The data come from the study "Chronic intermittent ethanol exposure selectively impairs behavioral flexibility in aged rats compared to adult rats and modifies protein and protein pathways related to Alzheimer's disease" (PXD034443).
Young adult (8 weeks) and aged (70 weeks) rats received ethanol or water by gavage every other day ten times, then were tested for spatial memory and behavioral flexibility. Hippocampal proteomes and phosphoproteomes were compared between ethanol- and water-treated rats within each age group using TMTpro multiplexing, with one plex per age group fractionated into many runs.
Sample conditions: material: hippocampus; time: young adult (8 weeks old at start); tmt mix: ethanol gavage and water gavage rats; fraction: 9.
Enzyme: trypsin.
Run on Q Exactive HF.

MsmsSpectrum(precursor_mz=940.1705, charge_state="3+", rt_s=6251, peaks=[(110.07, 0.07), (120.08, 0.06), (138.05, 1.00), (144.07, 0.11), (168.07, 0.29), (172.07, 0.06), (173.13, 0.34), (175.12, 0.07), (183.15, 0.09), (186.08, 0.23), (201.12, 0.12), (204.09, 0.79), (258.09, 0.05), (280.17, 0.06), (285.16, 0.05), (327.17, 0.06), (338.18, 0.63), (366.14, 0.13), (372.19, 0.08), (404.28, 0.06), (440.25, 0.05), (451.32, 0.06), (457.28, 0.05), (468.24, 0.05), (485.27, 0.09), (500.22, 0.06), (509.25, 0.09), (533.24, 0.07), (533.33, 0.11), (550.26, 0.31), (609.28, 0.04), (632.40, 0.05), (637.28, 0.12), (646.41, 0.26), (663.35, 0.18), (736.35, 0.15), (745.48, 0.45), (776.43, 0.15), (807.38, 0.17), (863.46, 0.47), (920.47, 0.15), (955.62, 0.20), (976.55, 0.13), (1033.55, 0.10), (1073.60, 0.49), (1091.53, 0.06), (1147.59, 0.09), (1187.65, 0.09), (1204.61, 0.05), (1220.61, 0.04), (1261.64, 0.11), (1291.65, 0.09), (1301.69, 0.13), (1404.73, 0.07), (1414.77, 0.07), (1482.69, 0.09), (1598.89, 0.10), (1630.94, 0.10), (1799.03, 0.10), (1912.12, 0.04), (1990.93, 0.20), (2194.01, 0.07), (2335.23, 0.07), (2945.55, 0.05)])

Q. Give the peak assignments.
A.
mz,ion
338.18,y2
1073.60,y9
863.46,y7
173.13,a2
550.26,y4
663.35,y5
776.43,y6
736.35,int. PC[Carbamidomethyl]LEHV
976.55,y8
1301.69,y11
637.28,int. PC[Carbamidomethyl]LEH
201.12,b2
1598.89,y14
1291.65,b12
485.27,b5
1187.65,y10
372.19,b4
175.12,y1
1414.77,y12
533.24,y4-NH3
110.07,immonium H
1404.73,b13
500.22,int. PC[Carbamidomethyl]LE
468.24,b5-NH3
285.16,int. IGN
457.28,a5
1220.61,b11

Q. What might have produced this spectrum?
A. SIGNLPC[Carbamidomethyl]LEHVALLNNPLSIIPDYR
Assignment confidence: near certain

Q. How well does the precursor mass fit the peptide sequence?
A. Against the calculated m/z of 940.1689, the error is +1.7 ppm.

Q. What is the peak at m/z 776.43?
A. Peak at m/z 776.43, assigned y6: the last 6 residues (IIPDYR), charge 1+.

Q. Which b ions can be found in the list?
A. b2, b4, b5, b11, b12 and b13.

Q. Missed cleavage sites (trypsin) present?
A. None were missed.